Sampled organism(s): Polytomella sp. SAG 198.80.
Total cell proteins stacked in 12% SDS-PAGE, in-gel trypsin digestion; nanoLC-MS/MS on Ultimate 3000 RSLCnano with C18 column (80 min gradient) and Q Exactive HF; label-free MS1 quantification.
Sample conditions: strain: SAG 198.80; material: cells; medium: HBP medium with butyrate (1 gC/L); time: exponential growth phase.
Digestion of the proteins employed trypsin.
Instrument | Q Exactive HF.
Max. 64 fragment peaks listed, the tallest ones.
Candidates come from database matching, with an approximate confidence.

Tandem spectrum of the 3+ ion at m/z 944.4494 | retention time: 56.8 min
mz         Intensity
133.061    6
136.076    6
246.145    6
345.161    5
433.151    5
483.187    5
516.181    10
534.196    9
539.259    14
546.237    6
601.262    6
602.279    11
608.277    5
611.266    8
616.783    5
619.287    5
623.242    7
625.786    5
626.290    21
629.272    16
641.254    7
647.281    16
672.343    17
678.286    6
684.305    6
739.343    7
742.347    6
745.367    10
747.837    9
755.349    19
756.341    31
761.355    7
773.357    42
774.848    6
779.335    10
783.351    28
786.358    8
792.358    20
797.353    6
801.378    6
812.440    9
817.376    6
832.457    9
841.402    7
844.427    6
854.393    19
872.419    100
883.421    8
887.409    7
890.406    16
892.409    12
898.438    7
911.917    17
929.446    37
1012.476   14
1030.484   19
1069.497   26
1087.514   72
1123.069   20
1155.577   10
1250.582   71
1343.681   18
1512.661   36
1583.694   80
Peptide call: ATTHQSFVGTGYFDAISGVITGGSC[+57.0215]ALN, secure, 99%
Mass error: +1.1 ppm; Bonds covered: 15 of 27; Protein match: Isocitrate lyase (PPAR00522_LOCUS6381, A0A7S0YDB3); Neutral mass: 2830.326 Da; Cleavage: one end was not made by the enzyme; Residues the ladder does not order: A1-Q5, F13-D14, I16-V19, G22-A26
Marked peaks:
  872.419 b8
  1583.694 b15
  1087.514 b11
  1250.582 b12
  773.357 b7
  929.446 b9
  1512.661 b14
  756.341 b7-NH3
  783.351 b15-H2O^2
  1069.497 b11-H2O
  626.290 b6
  792.358 b15^2
  755.349 b7-H2O
  1030.484 b10
  911.917 b18-H2O^2
  1012.476 b10-H2O
  539.259 b5
  892.409 y9
  779.335 y8
  747.837 b14-H2O^2
  883.421 b17-H2O^2
  546.237 y5-H2O
  844.427 a8
  133.061 y1
  136.076 immonium Y
  246.145 y2
  678.286 y7
  345.161 internal-C[+57.0215]AL
  608.277 b6-H2O
  625.786 b12^2
  483.187 internal-GYFD
  616.783 b12-H2O^2